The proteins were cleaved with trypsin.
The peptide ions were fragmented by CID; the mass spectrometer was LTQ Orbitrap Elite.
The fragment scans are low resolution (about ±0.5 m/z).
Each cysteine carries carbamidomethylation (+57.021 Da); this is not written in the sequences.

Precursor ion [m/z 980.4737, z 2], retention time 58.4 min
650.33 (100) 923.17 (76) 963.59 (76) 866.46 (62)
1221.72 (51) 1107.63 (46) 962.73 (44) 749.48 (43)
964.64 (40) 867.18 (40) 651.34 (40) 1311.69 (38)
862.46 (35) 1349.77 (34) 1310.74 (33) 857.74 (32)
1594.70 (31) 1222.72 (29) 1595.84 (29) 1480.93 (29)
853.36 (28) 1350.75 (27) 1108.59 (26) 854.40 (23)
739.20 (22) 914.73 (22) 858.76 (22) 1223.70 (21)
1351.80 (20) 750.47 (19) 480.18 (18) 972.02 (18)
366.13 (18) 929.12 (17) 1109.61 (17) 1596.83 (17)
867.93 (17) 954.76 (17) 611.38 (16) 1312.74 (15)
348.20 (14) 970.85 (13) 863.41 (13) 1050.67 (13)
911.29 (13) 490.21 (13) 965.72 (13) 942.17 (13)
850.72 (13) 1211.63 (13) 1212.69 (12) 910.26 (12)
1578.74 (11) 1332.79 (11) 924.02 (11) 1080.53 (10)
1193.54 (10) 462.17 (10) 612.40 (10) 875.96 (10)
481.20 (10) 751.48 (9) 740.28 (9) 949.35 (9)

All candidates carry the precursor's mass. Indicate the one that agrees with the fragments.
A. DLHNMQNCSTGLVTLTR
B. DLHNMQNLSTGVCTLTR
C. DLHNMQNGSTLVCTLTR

C; DLHNMQNGSTLVCTLTR. Matched b and y ions by option: 13 for A, 17 for B and 21 for C.

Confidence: almost certain
Ion assignments: 348.20 = b3-H2O, 366.13 = b3, 462.17 = b4-H2O, 480.18 = b4, 490.21 = y4, 611.38 = b5, 650.33 = y5, 651.34 = y5 isotope, 739.20 = b6, 740.28 = b6 isotope, 749.48 = y6, 750.47 = y6 isotope, 853.36 = b7, 862.46 = y7, 863.41 = y7 isotope, 866.46 = y15 2+, 910.26 = b8, 923.17 = y16 2+, 963.59 = y8, 964.64 = y8 isotope, 1050.67 = y9, 1080.53 = b10-H2O, 1107.63 = y10, 1108.59 = y10 isotope, 1193.54 = b11-H2O, 1211.63 = b11, 1212.69 = b11 isotope, 1221.72 = y11, 1222.72 = y11 isotope, 1310.74 = b12, 1332.79 = y12-NH3, 1349.77 = y12, 1350.75 = y12 isotope, 1480.93 = y13, 1594.70 = y14, 1595.84 = y14 isotope